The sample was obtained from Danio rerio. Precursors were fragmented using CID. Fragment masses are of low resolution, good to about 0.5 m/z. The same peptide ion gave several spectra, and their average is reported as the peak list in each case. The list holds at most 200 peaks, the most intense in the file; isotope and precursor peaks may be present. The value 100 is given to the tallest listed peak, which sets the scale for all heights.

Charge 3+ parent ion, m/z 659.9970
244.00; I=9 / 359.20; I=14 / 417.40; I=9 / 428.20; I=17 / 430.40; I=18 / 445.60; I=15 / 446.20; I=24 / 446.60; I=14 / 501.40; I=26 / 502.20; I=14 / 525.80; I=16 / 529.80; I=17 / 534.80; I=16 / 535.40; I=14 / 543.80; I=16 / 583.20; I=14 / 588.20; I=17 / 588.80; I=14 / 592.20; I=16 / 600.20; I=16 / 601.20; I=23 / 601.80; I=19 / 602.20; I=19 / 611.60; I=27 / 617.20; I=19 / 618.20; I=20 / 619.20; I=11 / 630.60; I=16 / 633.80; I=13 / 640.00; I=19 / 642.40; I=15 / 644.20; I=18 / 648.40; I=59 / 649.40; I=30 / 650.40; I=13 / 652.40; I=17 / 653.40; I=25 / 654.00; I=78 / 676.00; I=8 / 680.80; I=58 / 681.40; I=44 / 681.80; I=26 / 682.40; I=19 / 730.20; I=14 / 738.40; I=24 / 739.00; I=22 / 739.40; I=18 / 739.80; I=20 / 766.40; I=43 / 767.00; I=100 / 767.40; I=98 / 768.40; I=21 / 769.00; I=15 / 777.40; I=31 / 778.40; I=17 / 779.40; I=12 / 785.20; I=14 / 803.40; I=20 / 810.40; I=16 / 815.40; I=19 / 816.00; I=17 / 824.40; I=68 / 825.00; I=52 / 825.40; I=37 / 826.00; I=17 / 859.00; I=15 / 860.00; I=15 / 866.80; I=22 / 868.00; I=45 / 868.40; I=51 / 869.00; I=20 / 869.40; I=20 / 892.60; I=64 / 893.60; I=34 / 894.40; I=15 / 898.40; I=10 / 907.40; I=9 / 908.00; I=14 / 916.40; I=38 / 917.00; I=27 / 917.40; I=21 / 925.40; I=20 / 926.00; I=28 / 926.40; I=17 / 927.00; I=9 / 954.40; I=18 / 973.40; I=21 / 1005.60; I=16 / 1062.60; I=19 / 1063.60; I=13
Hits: {"AGDSDGDGKIGIDEFAALVK": "99%"}
Modifications: none
Chemical formula: C85H136N22O32
Intensity explained: 43%
Bonds covered: 16 of 19
Residues whose order the peaks leave open: A1-G2, L18-K20
What each peak is: y3+ 359.20, y4+ 430.40, y5+ 501.40, y6+ 648.40, y7+ 777.40, y8+ 892.60, y9+ 1005.60, y10+ 1062.60, y12++ 652.40, y13++ 680.80, y14++ 738.40, y15++ 767.00, y16++ 824.40, y17++ 868.40, y18++ 925.40, b5+ 446.20, b7+ 618.20, b9+ 803.40, b11+ 973.40, b12++ 543.80, b17++ 810.40, b5-H2O+ 428.20, b7-H2O+ 600.20, b10+ or b19++ 916.40, precursor-H2O+++ 654.00, y6+ M+1 649.40, y7+ M+1 778.40, y8+ M+1 893.60, y10+ M+1 1063.60